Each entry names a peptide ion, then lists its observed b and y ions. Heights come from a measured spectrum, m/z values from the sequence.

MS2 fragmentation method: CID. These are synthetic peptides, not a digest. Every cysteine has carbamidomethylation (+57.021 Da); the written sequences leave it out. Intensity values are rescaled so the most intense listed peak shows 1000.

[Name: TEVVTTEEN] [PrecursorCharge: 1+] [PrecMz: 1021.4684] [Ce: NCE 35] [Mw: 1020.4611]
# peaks
1) 330.166 : 50 = b3
2) 391.146 : 40 = y3
3) 429.234 : 90 = b4
4) 492.194 : 130 = y4
5) 530.282 : 60 = b5
6) 593.241 : 570 = y5
7) 631.330 : 210 = b6
8) 692.310 : 320 = y6
9) 760.372 : 440 = b7
10) 791.378 : 150 = y7
11) 889.415 : 1000 = b8

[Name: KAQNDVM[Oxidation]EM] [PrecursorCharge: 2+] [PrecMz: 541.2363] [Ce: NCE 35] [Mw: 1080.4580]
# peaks
1) 200.139 : 81 = b2
2) 221.624 : 14 = b4++
3) 279.101 : 324 = y2
4) 328.198 : 68 = b3
5) 328.672 : 1000 = b6++
6) 402.189 : 68 = b7++
7) 426.136 : 95 = y3
8) 442.241 : 311 = b4
9) 466.711 : 378 = b8++
10) 525.205 : 203 = y4
11) 557.268 : 41 = b5
12) 640.232 : 95 = y5
13) 656.336 : 41 = b6
14) 754.275 : 892 = y6
15) 803.372 : 351 = b7
16) 882.333 : 41 = y7
17) 932.414 : 284 = b8

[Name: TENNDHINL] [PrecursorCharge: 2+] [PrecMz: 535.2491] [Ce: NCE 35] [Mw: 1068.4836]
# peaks
1) 231.098 : 360 = b2
2) 246.145 : 120 = y2
3) 345.140 : 30 = b3
4) 359.229 : 40 = y3
5) 412.680 : 20 = b7++
6) 420.204 : 30 = y7++
7) 459.183 : 50 = b4
8) 469.702 : 930 = b8++
9) 484.725 : 70 = y8++
10) 496.288 : 90 = y4
11) 574.210 : 50 = b5
12) 611.315 : 70 = y5
13) 711.269 : 90 = b6
14) 725.358 : 130 = y6
15) 824.353 : 320 = b7
16) 839.401 : 1000 = y7
17) 938.396 : 70 = b8
18) 968.443 : 10 = y8

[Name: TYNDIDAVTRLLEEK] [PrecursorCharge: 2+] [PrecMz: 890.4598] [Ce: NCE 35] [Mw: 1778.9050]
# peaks
1) 265.118 : 30 = b2
2) 276.155 : 90 = y2
3) 379.161 : 30 = b3
4) 405.198 : 80 = y3
5) 494.188 : 210 = b4
6) 518.282 : 130 = y4
7) 529.814 : 90 = y9++
8) 575.280 : 50 = b10++
9) 587.327 : 30 = y10++
10) 607.272 : 60 = b5
11) 631.366 : 140 = y5
12) 631.822 : 70 = b11++
13) 643.869 : 460 = y11++
14) 688.364 : 50 = b12++
15) 701.383 : 90 = y12++
16) 722.299 : 170 = b6
17) 752.886 : 40 = b13++
18) 758.404 : 320 = y13++
19) 787.467 : 190 = y6
20) 793.336 : 60 = b7
21) 817.407 : 60 = b14++
22) 839.936 : 160 = y14++
23) 987.583 : 240 = y8
24) 993.452 : 20 = b9
25) 1058.620 : 1000 = y9
26) 1149.553 : 180 = b10
27) 1173.647 : 630 = y10
28) 1262.638 : 230 = b11
29) 1286.731 : 240 = y11
30) 1375.722 : 510 = b12
31) 1401.758 : 90 = y12
32) 1504.764 : 680 = b13
33) 1515.801 : 110 = y13
34) 1633.807 : 220 = b14

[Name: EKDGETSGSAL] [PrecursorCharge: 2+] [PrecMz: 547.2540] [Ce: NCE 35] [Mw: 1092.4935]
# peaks
1) 203.139 : 217 = y2
2) 280.122 : 10 = b5++
3) 290.171 : 41 = y3
4) 347.193 : 52 = y4
5) 373.172 : 41 = b3
6) 374.161 : 31 = b7++
7) 402.672 : 41 = b8++
8) 434.225 : 392 = y5
9) 446.188 : 124 = b9++
10) 481.707 : 1000 = b10++
11) 482.733 : 124 = y10++
12) 535.272 : 587 = y6
13) 559.236 : 299 = b5
14) 660.284 : 237 = b6
15) 664.315 : 31 = y7
16) 721.336 : 62 = y8
17) 747.316 : 268 = b7
18) 804.337 : 41 = b8
19) 836.363 : 196 = y9
20) 891.369 : 299 = b9
21) 962.406 : 608 = b10
22) 964.458 : 10 = y10

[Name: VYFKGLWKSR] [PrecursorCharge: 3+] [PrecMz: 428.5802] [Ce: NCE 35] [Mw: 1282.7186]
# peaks
1) 175.119 : 20 = y1
2) 262.151 : 40 = y2
3) 263.139 : 290 = b2
4) 288.666 : 30 = y4++
5) 298.166 : 20 = b5++
6) 345.208 : 140 = y5++
7) 354.708 : 80 = b6++
8) 373.719 : 100 = y6++
9) 390.246 : 50 = y3
10) 410.207 : 350 = b3
11) 437.767 : 70 = y7++
12) 447.747 : 20 = b7++
13) 511.301 : 1000 = y8++
14) 511.795 : 1000 = b8++
15) 538.302 : 20 = b4
16) 555.311 : 20 = b9++
17) 576.325 : 30 = y4
18) 592.832 : 520 = y9++
19) 595.324 : 20 = b5
20) 689.409 : 20 = y5
21) 708.408 : 30 = b6
22) 746.431 : 50 = y6

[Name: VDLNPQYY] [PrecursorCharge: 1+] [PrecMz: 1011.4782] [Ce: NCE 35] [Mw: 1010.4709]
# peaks
1) 345.145 : 10 = y2
2) 442.230 : 40 = b4
3) 539.282 : 30 = b5
4) 570.256 : 1000 = y4
5) 667.341 : 130 = b6
6) 684.299 : 90 = y5
7) 797.383 : 30 = y6
8) 830.404 : 990 = b7

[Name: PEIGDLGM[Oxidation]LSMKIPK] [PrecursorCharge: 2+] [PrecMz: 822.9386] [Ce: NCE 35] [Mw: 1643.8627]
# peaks
1) 244.166 : 219 = y2
2) 340.187 : 73 = b3
3) 357.250 : 122 = y3
4) 397.208 : 49 = b4
5) 482.272 : 49 = y8++
6) 485.345 : 73 = y4
7) 512.235 : 366 = b5
8) 567.325 : 49 = y10++
9) 616.385 : 73 = y5
10) 624.838 : 49 = y11++
11) 625.319 : 98 = b6
12) 644.817 : 73 = b12++
13) 653.349 : 73 = y12++
14) 682.341 : 24 = b7
15) 701.359 : 195 = b13++
16) 703.417 : 195 = y6
17) 709.891 : 756 = y13++
18) 749.886 : 122 = b14++
19) 774.412 : 98 = y14++
20) 816.501 : 49 = y7
21) 942.460 : 98 = b9
22) 963.537 : 73 = y8
23) 1020.558 : 317 = y9
24) 1029.492 : 73 = b10
25) 1133.642 : 439 = y10
26) 1160.533 : 122 = b11
27) 1248.669 : 49 = y11
28) 1288.628 : 293 = b12
29) 1305.691 : 171 = y12
30) 1401.712 : 1000 = b13
31) 1418.775 : 49 = y13

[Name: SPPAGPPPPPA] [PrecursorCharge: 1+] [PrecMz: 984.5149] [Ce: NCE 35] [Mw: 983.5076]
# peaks
1) 284.160 : 80 = y3
2) 381.213 : 440 = y4
3) 478.266 : 470 = y5
4) 507.256 : 20 = b6
5) 575.319 : 1000 = y6
6) 604.309 : 110 = b7
7) 632.340 : 240 = y7
8) 701.362 : 150 = b8
9) 798.414 : 60 = b9
10) 800.430 : 310 = y9
11) 895.467 : 50 = b10
12) 897.483 : 190 = y10